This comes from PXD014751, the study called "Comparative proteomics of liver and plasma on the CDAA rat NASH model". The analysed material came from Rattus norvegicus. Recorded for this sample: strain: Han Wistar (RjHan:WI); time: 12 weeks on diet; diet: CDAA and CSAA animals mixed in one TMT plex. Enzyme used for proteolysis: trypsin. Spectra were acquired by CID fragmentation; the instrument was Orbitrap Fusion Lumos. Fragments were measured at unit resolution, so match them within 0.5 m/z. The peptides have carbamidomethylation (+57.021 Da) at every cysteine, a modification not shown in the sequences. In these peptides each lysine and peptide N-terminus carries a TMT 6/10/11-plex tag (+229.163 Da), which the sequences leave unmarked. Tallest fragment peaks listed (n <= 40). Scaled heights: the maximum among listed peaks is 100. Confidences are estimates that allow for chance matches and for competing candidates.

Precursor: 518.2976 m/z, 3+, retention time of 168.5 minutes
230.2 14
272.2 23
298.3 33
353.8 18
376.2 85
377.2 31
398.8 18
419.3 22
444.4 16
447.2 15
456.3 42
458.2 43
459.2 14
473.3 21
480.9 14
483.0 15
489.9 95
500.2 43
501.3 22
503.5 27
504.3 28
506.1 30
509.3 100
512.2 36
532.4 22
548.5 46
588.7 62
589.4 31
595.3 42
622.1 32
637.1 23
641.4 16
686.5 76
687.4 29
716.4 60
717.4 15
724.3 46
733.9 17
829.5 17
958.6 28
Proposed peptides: {"LIPYIEHWPR": "99%"}
Mods: only the fixed ones; Formula: C73[13C]4H114N17[15N]O16; Precursor mass error: -3.5 ppm; Matched intensity: 34%; Bonds covered: 6 of 9; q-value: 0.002; Source protein: Ubiquinone biosynthesis protein COQ9, mitochondrial (Coq9, Q68FT1); Protein positions: 187-196; Organism: Rattus norvegicus; Observed mass: 1551.871 Da; Peptide ends: one end was not made by the enzyme; Stretches of unproven order: L1-I2, P3-Y4, P9-R10
Fragment annotation: 272.2 y2; 298.3 y4++; 353.8 y5-H2O++; 419.3 y6++; 456.3 b2; 458.2 y3; 459.2 y3 M+1; 548.5 b7++; 595.3 y4; 641.4 b8++; 716.4 b4; 717.4 b4 M+1; 724.3 y5; 829.5 b5; 958.6 b6